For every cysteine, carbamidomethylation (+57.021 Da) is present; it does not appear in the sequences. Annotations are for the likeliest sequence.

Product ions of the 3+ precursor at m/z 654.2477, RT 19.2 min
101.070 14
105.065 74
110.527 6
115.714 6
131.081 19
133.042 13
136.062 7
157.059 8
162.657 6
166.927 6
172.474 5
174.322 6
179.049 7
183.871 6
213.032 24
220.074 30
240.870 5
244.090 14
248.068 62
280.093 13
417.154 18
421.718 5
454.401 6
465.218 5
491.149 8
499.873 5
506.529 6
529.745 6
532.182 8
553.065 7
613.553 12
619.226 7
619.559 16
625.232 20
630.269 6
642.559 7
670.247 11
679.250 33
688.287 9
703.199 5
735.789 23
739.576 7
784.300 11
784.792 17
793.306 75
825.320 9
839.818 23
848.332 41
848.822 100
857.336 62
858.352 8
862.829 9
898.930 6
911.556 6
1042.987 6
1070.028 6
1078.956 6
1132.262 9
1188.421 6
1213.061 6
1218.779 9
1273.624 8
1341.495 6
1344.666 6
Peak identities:
ion	m/z
y1	179.049
y2	280.093
y3	417.154
y4	532.182
y5	688.287
y10^2	679.250
y11^2	735.789
y12^2	793.306
y13^2	857.336
y14^3	625.232
b2	248.068
b4	491.149
y10-H2O^2	670.247
y12-H2O^2	784.300
y12-NH3^2	784.792
y13-H2O^2	848.332
y13-NH3^2	848.822
a2	220.074
internal QD	244.090
immonium Q	101.070
immonium C(cam)	133.042
Top hit: SCQDINECEHRN(deam)HTC
Est. probability: 95%
Alternative assignments: -
PTMs: deamidation on N12
Theoretical neutral mass: 1959.7258 Da
Share of listed intensity explained: 59%
Cleavages seen: 10 of 14
Measured neutral mass: 1959.721 Da

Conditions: organism=Homo sapiens. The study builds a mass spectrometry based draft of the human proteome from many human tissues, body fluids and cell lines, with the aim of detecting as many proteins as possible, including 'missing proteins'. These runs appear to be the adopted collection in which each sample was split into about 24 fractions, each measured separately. Fragmentation by HCD.